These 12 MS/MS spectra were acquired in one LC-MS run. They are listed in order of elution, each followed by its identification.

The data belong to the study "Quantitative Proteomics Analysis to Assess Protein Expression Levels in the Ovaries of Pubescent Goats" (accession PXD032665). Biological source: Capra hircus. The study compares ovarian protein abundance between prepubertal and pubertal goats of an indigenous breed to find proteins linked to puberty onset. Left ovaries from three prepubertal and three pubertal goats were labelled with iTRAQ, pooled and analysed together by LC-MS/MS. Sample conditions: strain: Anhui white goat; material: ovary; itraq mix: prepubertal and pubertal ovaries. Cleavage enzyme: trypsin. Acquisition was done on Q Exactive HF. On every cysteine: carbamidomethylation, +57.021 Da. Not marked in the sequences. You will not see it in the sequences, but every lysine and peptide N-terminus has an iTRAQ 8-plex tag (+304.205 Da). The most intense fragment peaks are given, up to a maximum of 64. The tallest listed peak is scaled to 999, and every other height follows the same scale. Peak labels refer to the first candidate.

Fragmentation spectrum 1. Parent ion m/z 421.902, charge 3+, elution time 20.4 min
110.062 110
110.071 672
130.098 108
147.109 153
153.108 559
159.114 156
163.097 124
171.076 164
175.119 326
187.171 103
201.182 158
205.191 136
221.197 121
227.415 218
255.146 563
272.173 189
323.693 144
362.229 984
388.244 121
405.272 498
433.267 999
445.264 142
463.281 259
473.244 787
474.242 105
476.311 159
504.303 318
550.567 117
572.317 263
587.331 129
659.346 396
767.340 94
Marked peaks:
- 175.119: y(1)
- 255.146: y(2)-NH3
- 272.173: y(2)
- 362.229: b(1)
- 405.272: a(2)
- 433.267: b(2)
- 473.244: y(4)
- 476.311: a(3)
- 504.303: b(3)
- 572.317: y(5)
- 659.346: y(6)
Leading candidate: GAATSVSNPR
Chance of being right: 99%

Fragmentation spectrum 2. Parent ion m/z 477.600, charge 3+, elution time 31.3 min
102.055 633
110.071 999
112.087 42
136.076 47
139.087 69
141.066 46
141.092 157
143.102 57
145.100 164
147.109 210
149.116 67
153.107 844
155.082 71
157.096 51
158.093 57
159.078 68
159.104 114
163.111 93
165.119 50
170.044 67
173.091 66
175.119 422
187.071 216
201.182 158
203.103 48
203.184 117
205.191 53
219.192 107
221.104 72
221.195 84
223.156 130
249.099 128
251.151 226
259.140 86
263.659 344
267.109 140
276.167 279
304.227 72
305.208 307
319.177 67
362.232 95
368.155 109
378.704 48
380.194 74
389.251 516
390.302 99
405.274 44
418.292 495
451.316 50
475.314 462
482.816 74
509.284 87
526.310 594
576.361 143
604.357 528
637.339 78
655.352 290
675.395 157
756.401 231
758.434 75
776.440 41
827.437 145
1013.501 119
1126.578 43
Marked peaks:
- 102.055: Imm-E
- 110.071: Imm-H
- 112.087: Imm-R-NH3
- 155.082: internal AT-H2O
- 158.093: y(1)-NH3
- 159.078: internal GE-CO
- 173.091: internal AT
- 175.119: y(1)
- 187.071: internal GE
- 223.156: internal HL-CO
- 249.099: internal EH-H2O
- 251.151: internal HL
- 259.140: y(2)-NH3
- 263.659: y(4) 2+
- 267.109: internal EH
- 276.167: y(2)
- 319.177: y(5)-H2O 2+
- 368.155: internal TEH
- 378.704: y(6) 2+
- 380.194: internal EHL
- 389.251: y(3)
- 390.302: a(1)
- 418.292: b(1)
- 475.314: b(2)
- 509.284: y(4)-NH3
- 526.310: y(4)
- 576.361: a(3)
- 604.357: b(3)
- 637.339: y(5)-H2O
- 655.352: y(5)
- 675.395: b(4)
- 756.401: y(6)
- 758.434: b(5)-H2O
- 776.440: b(5)
- 827.437: y(7)
- 1013.501: y(9)
Leading candidate: IGEATEHLTR
Chance of being right: 99%

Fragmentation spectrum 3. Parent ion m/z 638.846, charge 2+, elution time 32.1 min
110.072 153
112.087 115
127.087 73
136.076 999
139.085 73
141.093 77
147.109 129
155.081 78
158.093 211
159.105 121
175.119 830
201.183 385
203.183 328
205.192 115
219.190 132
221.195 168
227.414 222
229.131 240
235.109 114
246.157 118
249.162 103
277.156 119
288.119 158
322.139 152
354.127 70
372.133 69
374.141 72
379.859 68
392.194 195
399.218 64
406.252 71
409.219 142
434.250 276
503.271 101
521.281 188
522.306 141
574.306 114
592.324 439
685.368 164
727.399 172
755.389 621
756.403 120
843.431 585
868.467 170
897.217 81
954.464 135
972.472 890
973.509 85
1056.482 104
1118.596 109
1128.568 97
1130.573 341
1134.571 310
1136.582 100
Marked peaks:
- 112.087: Imm-R-NH3
- 136.076: Imm-Y
- 158.093: y(1)-NH3
- 175.119: y(1)
- 229.131: y(2)-NH3
- 235.109: internal AY
- 246.157: y(2)
- 277.156: internal YL
- 322.139: internal SAY
- 392.194: y(3)-NH3
- 409.219: y(3)
- 434.250: b(1)
- 503.271: b(2)-H2O
- 521.281: b(2)
- 522.306: y(4)
- 574.306: b(3)-H2O
- 592.324: b(3)
- 685.368: y(5)
- 755.389: b(4)
- 756.403: y(6)
- 843.431: y(7)
- 868.467: b(5)
Leading candidate: ESAYLYAR
Chance of being right: 99%

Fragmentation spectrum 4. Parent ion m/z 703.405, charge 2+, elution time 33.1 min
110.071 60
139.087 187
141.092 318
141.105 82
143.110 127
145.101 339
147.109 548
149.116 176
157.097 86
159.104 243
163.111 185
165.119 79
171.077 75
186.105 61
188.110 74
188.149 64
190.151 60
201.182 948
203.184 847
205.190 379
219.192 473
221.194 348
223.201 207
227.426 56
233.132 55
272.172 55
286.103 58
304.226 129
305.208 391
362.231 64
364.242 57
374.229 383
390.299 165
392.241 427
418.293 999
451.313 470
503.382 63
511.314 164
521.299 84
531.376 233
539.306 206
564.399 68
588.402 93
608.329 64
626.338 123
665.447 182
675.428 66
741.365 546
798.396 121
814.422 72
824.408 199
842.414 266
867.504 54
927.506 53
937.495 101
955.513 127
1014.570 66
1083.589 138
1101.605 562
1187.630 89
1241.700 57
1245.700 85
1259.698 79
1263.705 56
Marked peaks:
- 305.208: tag ion
- 364.242: a(1)
- 392.241: b(1)
- 451.313: y(1)
- 511.314: a(2)
- 521.299: b(2)-H2O
- 539.306: b(2)
- 564.399: y(2)
- 608.329: b(3)-H2O
- 626.338: b(3)
- 665.447: y(3)
- 741.365: b(4)
- 814.422: a(5)
- 824.408: b(5)-H2O
- 842.414: b(5)
- 867.504: y(5)
- 937.495: b(6)-H2O
- 1014.570: y(6)
Leading candidate: SFSDTLK
Chance of being right: 99%

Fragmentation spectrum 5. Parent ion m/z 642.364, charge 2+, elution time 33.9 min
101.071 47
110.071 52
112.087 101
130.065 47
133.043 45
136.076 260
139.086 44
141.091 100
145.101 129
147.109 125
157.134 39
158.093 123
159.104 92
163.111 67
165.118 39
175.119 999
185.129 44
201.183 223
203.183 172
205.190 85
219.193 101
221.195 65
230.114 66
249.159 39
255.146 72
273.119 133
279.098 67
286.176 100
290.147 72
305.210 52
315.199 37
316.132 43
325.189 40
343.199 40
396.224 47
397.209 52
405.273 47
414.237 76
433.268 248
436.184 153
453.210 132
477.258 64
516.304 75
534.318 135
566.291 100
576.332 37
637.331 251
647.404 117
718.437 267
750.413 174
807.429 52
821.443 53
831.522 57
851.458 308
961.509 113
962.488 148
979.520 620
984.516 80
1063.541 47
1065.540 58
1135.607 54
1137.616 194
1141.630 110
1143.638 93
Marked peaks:
- 101.071: Imm-Q
- 112.087: Imm-R-NH3
- 136.076: Imm-Y
- 157.134: internal LA-CO
- 158.093: y(1)-NH3
- 175.119: y(1)
- 185.129: internal LA
- 273.119: y(2)-NH3
- 279.098: internal YD
- 286.176: internal TLA
- 290.147: y(2)
- 305.210: tag ion
- 405.273: a(1)
- 433.268: b(1)
- 436.184: y(3)-NH3
- 453.210: y(3)
- 516.304: b(2)-H2O
- 534.318: b(2)
- 566.291: y(4)
- 637.331: y(5)
- 647.404: b(3)
- 718.437: b(4)
- 750.413: y(6)
- 831.522: b(5)
- 851.458: y(7)
Leading candidate: QTLAIYDR
Chance of being right: 99%
Source protein: Large ribosomal subunit protein mL45 (MRPL45, A0A452EKD9)
Organism: Capra hircus

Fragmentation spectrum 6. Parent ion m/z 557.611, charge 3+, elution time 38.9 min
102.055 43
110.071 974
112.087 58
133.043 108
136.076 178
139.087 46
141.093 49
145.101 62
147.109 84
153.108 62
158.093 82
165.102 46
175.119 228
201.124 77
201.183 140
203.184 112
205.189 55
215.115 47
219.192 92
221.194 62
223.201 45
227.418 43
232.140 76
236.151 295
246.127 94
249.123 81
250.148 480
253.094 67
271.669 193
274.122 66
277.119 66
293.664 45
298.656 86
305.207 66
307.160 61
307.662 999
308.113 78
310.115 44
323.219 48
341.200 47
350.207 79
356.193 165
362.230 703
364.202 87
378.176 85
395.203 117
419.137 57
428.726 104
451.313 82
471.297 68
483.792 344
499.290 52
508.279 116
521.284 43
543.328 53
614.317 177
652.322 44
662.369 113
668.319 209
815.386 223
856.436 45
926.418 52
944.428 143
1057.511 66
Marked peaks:
- 102.055: Imm-E
- 110.071: Imm-H
- 112.087: Imm-R-NH3
- 133.043: Imm-C(cam)
- 136.076: Imm-Y
- 158.093: y(1)-NH3
- 175.119: y(1)
- 215.115: y(2)-NH3
- 232.140: y(2)
- 246.127: internal CL-CO
- 249.123: internal EF-CO
- 250.148: b(2) 2+
- 253.094: internal HD
- 274.122: internal CL
- 277.119: internal EF
- 298.656: b(3)-H2O 2+
- 307.662: b(3) 2+
- 362.230: b(1)
- 364.202: b(4) 2+
- 378.176: y(3)-NH3
- 395.203: y(3)
- 428.726: b(5) 2+
- 471.297: a(2)
- 499.290: b(2)
- 508.279: y(4)
- 614.317: b(3)
- 668.319: y(5)
- 815.386: y(6)
- 856.436: b(5)
- 926.418: y(7)-H2O
- 944.428: y(7)
- 1057.511: y(8)
Leading candidate: GHDLEFCLYGR
Chance of being right: 99%

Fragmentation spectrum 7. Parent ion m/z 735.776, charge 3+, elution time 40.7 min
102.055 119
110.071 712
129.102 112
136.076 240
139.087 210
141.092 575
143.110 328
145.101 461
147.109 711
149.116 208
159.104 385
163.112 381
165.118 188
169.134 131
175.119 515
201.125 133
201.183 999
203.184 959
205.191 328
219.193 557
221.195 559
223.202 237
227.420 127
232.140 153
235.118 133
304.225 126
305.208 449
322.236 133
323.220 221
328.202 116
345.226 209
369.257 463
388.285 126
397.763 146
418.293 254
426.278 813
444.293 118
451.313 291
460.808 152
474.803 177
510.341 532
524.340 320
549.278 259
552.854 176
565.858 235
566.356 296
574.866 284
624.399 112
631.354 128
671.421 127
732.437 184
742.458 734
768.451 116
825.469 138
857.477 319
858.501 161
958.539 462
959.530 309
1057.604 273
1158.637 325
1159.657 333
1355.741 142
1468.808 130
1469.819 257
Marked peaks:
- 175.119: y(1)
- 232.140: y(2)
- 328.202: y(3)-NH3
- 345.226: y(3)
- 369.257: b(1) 2+
- 426.278: b(3) 2+
- 444.293: y(4)
- 474.803: b(4) 2+
- 524.340: b(5) 2+
- 565.858: b(6)-H2O 2+
- 566.356: b(6)-NH3 2+
- 574.866: b(6) 2+
- 624.399: b(7) 2+
- 671.421: y(6)
- 732.437: b(9) 2+
- 742.458: y(7)
- 857.477: y(8)
- 958.539: y(9)
- 1057.604: y(10)
- 1158.637: y(11)
- 1468.808: y(15)
Leading candidate: KGGPVTVTDANLVLGR
Chance of being right: 99%
Source protein: 5-oxoprolinase, ATP-hydrolysing (OPLAH, A0A452EWT7)
Organism: Capra hircus

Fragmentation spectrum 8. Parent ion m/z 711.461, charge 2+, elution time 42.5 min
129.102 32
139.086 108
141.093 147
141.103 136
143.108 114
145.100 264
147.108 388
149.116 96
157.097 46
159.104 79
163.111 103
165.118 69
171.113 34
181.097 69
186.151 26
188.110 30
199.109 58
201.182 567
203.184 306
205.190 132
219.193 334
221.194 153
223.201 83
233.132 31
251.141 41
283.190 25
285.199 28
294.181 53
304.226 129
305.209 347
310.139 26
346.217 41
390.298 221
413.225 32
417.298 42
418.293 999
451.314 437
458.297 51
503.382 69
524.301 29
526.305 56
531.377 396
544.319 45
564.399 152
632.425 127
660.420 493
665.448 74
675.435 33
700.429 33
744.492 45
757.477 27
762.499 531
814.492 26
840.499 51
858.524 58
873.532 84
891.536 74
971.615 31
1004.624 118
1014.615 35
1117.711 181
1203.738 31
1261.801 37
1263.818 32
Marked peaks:
- 171.113: internal PT-CO
- 181.097: internal PT-H2O
- 199.109: internal PT
- 305.209: tag ion
- 390.298: a(1)
- 418.293: b(1)
- 451.314: y(1)
- 503.382: a(2)
- 531.377: b(2)
- 564.399: y(2)
- 632.425: a(3)
- 660.420: b(3)
- 665.448: y(3)
- 744.492: y(4)-H2O
- 757.477: b(4)
- 762.499: y(4)
- 840.499: b(5)-H2O
- 858.524: b(5)
- 873.532: y(5)-H2O
- 891.536: y(5)
- 971.615: b(6)
- 1004.624: y(6)
Leading candidate: ILEPTLK
Chance of being right: 99%
Source protein: Vitamin D-binding protein (GC, A0A8C2RP84)
Organism: Capra hircus

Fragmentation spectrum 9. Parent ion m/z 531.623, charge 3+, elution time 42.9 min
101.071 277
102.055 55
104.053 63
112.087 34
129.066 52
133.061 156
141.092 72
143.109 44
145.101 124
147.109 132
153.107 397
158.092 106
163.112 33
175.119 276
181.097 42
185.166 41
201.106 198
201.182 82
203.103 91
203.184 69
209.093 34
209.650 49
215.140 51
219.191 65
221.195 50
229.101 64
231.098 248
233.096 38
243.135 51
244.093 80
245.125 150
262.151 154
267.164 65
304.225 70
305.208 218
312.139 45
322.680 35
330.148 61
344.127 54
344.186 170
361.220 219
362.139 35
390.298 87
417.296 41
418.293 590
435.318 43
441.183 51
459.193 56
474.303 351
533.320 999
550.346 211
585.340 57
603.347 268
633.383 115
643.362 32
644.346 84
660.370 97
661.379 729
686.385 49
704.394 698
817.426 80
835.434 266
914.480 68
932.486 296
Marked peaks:
- 101.071: Imm-Q
- 102.055: Imm-E
- 104.053: Imm-M
- 112.087: Imm-R-NH3
- 158.092: y(1)-NH3
- 175.119: y(1)
- 201.106: internal PM-CO
- 203.103: internal TE-CO
- 215.140: internal EI-CO
- 229.101: internal PM
- 231.098: internal TE
- 233.096: internal MT
- 243.135: internal EI
- 244.093: internal DQ
- 245.125: y(2)-NH3
- 262.151: y(2)
- 312.139: internal PMT-H2O
- 330.148: internal PMT
- 344.127: internal MTE-H2O
- 361.220: y(3)
- 362.139: internal MTE
- 390.298: a(1)
- 418.293: b(1)
- 459.193: internal PMTE
- 474.303: y(4)
- 533.320: b(2)
- 585.340: y(5)-H2O
- 603.347: y(5)
- 633.383: a(3)
- 661.379: b(3)
- 686.385: y(6)-H2O
- 704.394: y(6)
- 817.426: y(7)-H2O
- 835.434: y(7)
- 914.480: y(8)-H2O
- 932.486: y(8)
Leading candidate: LDQPMTEIVSR
Chance of being right: 99%
Source protein: Ubiquitin-like modifier-activating enzyme 1 (UBA1, A0A452FHX6)
Organism: Capra hircus

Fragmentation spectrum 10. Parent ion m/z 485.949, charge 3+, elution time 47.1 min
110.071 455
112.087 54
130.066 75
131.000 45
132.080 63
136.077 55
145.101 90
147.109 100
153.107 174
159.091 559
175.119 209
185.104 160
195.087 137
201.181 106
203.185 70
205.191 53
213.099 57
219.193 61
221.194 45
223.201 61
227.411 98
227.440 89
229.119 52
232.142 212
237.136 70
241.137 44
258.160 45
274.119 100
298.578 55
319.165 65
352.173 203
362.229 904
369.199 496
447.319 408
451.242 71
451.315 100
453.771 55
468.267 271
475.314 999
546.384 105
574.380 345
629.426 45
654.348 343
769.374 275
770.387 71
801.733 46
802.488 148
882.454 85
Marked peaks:
- 110.071: Imm-H
- 112.087: Imm-R-NH3
- 159.091: Imm-W
- 175.119: y(1)
- 185.104: y(3) 2+
- 195.087: internal HG
- 229.119: internal LD
- 232.142: y(2)
- 237.136: internal VH
- 319.165: y(5)-NH3 2+
- 352.173: y(3)-NH3
- 362.229: b(1)
- 369.199: y(3)
- 447.319: a(2)
- 451.242: y(4)-NH3
- 468.267: y(4)
- 475.314: b(2)
- 546.384: a(3)
- 574.380: b(3)
- 654.348: y(5)
- 769.374: y(6)
- 802.488: b(5)
- 882.454: y(7)
Leading candidate: GLVLDWVHGR
Chance of being right: 99%
Source protein: WD repeat-containing protein 81 (WDR81, A0A452G9D8)
Organism: Capra hircus

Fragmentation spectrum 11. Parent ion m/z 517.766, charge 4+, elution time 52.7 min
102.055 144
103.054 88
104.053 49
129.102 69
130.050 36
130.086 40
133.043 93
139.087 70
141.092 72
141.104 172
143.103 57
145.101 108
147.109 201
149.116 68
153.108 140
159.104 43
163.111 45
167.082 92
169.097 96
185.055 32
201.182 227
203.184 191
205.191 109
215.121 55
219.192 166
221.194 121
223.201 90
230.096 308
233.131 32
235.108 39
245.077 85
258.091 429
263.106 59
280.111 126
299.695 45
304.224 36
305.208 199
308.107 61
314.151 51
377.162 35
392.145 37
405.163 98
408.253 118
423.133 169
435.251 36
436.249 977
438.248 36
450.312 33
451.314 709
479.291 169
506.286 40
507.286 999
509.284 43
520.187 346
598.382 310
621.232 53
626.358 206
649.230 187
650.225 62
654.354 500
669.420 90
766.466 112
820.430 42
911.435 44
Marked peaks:
- 102.055: Imm-E
- 104.053: Imm-M
- 133.043: Imm-C(cam)
- 169.097: internal PA
- 230.096: internal PC-CO
- 245.077: internal DE
- 258.091: internal PC
- 280.111: internal CF-CO
- 299.695: y(2) 2+
- 305.208: tag ion
- 308.107: internal CF
- 392.145: internal FDE
- 408.253: a(1)
- 423.133: internal CFD
- 436.249: b(1)
- 451.314: y(1)
- 479.291: a(2)
- 507.286: b(2)
- 598.382: y(2)
- 626.358: a(3)
- 654.354: b(3)
- 669.420: y(3)
- 766.466: y(4)
- 911.435: b(5)
Leading candidate: MAFPCFDEPAFK
Chance of being right: 99%

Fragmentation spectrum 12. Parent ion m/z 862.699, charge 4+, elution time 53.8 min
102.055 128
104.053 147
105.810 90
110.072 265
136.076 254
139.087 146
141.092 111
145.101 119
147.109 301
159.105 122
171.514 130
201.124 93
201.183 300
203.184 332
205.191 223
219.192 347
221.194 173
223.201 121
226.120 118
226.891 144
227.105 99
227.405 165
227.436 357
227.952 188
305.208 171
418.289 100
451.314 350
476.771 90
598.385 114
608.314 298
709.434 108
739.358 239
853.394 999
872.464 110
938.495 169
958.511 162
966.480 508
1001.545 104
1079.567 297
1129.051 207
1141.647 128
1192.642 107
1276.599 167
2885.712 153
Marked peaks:
- 102.055: Imm-E
- 104.053: Imm-M
- 136.076: Imm-Y
- 305.208: tag ion
- 451.314: y(1)
- 476.771: y(5) 2+
- 598.385: y(2)
- 608.314: b(3)
- 739.358: b(4)
- 853.394: b(5)
- 872.464: y(11) 2+
- 966.480: b(6)
- 1079.567: b(7)
- 1192.642: b(8)
Leading candidate: SSEMNILIPQDGDYREFPVPEQFK
Chance of being right: 90%